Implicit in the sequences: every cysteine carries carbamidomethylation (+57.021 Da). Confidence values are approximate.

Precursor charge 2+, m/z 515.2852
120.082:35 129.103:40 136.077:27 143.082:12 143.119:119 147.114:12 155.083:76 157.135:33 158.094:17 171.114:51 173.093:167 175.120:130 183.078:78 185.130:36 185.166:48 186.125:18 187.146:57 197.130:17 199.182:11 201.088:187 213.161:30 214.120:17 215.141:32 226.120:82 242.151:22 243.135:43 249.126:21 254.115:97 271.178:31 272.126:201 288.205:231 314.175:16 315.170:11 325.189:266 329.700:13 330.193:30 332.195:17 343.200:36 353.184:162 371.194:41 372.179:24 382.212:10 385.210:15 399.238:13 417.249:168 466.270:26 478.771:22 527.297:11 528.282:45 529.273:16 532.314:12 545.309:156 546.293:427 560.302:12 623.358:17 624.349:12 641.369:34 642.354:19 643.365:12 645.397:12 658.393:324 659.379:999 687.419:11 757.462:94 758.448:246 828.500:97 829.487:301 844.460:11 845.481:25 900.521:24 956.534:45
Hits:
  EAAVLQ(deam)EIR - 99%
Formula: C44H76N12O16
Precursor error: +5.5 ppm
Species: Homo sapiens
Precursor neutral mass: 1028.556 Da
Explained peaks:
mz,ion
175.120,y1
288.205,y2
417.249,y3
546.293,y4
659.379,y5
330.193,y5 2+
758.448,y6
829.487,y7
900.521,y8
201.088,b2
272.126,b3
371.194,b4
158.094,y1-NH3
271.178,y2-NH3
399.238,y3-H2O
528.282,y4-H2O
641.369,y5-H2O
642.354,y5-NH3
183.078,b2-H2O
254.115,b3-H2O
353.184,b4-H2O
466.270,b5-H2O
173.093,a2
343.200,a4
143.082,internal AA
143.119,internal AV-CO
171.114,internal AV
185.166,internal VL-CO
213.161,internal VL
215.141,internal LQ(deam)-CO
242.151,internal AAV
243.135,internal LQ(deam)
372.179,internal LQ(deam)E

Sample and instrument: In terms of species, the sample is from Homo sapiens. The digest was prepared with trypsin. Method used for fragmentation: HCD.